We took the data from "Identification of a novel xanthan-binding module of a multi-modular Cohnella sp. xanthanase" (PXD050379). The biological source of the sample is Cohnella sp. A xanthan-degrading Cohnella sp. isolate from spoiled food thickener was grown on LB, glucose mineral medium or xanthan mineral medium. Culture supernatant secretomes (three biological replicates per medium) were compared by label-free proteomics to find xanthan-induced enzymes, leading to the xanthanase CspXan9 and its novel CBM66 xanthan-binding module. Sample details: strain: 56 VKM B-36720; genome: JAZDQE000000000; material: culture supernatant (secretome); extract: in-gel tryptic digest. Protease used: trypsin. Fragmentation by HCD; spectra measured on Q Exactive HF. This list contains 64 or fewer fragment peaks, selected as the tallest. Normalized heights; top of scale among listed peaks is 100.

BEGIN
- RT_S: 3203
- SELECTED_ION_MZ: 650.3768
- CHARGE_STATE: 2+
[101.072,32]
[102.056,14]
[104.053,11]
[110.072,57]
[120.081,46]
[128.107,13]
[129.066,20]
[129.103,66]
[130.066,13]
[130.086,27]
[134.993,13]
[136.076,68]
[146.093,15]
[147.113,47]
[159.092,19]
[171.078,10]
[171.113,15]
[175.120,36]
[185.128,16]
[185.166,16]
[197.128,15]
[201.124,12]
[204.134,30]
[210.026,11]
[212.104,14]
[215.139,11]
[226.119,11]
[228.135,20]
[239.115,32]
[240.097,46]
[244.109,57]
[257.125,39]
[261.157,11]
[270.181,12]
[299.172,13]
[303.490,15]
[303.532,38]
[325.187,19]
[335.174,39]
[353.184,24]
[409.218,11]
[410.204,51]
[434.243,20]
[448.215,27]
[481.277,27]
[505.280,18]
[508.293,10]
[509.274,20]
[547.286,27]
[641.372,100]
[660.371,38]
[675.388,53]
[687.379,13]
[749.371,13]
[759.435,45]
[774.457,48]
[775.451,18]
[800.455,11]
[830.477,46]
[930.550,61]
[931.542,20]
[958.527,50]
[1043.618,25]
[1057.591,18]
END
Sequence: QQIGVVGLAVMGK
Probability correct: 99%
Next best: none close
Modifications: none | Chemical formula: C57H102N16O16S | Monoisotopic mass: 1298.7380 Da | Bond coverage: 9 of 12 | Residues whose order the peaks leave open: G4-V5, G7-L8
Identified fragments:
- y1, 147.113
- y2, 204.134
- y3, 335.174
- y4, 434.243
- y5, 505.280
- y7, 675.388
- y8, 774.457
- y10, 930.550
- y11, 1043.618
- b2, 257.125
- y1-H2O, 129.103
- y1-NH3, 130.086
- b2-H2O, 239.115
- b2-NH3, 240.097
- b3-NH3, 353.184
- b4-H2O, 409.218
- b4-NH3, 410.204
- b5-H2O, 508.293
- b5-NH3, 509.274
- a1, 101.072
- p-H2O²⁺, 641.372
- int(IG), 171.113
- int(LA), 185.128
- int(IGV), 270.181
- int(QIG), 299.172
- immonium M, 104.053